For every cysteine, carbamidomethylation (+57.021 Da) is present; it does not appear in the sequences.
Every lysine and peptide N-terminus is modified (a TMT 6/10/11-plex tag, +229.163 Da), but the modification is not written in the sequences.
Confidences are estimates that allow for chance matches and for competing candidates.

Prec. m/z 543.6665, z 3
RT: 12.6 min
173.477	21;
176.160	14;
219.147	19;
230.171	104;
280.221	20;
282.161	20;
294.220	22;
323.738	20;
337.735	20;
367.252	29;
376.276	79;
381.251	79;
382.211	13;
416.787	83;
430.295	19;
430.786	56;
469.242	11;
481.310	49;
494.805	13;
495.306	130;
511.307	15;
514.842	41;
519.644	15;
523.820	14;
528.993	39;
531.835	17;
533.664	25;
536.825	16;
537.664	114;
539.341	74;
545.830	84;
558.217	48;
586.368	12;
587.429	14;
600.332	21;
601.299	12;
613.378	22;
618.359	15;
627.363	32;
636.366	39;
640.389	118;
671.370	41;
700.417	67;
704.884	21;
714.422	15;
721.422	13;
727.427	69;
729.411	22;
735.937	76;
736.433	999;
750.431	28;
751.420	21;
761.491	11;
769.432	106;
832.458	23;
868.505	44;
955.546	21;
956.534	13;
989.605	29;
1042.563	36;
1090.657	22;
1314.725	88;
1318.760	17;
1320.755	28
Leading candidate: KSSVETYK 99%
PTMs: only the fixed ones
Chemical formula: C65[13C]12H128N13[15N]3O21
Theoretical neutral mass: 1627.9754 Da
Error: +1.4 ppm
Order not shown by the fragments: none
Fragment annotation:
tag ion: 230.17
b1 2+: 294.22
b2 2+: 337.74
y1: 376.28
b3 2+: 381.25
b4 2+: 430.79
b5 2+: 495.31
b6-H2O 2+: 536.83
precursor-H2O 3+: 537.66
y2: 539.34
b6 2+: 545.83
b1: 587.43
b7-H2O 2+: 618.36
b7 2+: 627.36
y3: 640.39
y4-H2O: 751.42
b3: 761.49
y4: 769.43
y5: 868.51
b5: 989.61
y7: 1042.56
b6: 1090.66

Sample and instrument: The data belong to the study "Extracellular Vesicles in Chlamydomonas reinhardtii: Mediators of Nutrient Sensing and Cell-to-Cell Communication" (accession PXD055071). Sample source (organism): Chlamydomonas reinhardtii. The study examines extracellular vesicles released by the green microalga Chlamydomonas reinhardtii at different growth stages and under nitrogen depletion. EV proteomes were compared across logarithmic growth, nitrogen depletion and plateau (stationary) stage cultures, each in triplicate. Sample conditions: material: extracellular vesicles from culture medium. Enzyme: trypsin. Mass spectrometer: Orbitrap Fusion. Fragmentation method: HCD.